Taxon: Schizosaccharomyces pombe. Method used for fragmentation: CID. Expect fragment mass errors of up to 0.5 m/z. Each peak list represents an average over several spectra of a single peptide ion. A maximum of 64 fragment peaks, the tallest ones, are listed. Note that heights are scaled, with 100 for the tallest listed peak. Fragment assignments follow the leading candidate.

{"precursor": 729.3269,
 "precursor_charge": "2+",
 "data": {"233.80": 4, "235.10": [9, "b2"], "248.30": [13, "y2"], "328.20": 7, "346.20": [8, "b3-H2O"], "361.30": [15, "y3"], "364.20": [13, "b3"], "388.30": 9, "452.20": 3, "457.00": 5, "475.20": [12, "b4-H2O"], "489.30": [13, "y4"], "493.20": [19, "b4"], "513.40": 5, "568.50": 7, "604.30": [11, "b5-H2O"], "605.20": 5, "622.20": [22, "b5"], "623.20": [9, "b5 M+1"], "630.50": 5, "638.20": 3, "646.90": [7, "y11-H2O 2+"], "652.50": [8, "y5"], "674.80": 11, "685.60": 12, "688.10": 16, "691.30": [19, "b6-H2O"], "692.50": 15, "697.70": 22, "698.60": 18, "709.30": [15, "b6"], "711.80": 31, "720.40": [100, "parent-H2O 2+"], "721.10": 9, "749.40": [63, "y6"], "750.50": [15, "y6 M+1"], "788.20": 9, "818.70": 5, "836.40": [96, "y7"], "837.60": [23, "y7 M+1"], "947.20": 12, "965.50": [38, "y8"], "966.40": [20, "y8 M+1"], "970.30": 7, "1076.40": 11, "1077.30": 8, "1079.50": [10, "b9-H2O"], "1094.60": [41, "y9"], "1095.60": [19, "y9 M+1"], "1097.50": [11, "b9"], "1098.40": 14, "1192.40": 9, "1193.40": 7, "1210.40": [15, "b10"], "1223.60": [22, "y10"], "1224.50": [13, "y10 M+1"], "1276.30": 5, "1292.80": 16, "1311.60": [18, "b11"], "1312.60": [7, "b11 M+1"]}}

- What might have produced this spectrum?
  M(+15.99)SEEESPYQLTK - almost certain, 99%

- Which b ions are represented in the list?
  b2, b3, b4, b5, b6, b9, b10 and b11.

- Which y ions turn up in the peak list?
  y2, y3, y4, y5, y6, y7, y8, y9 and y10.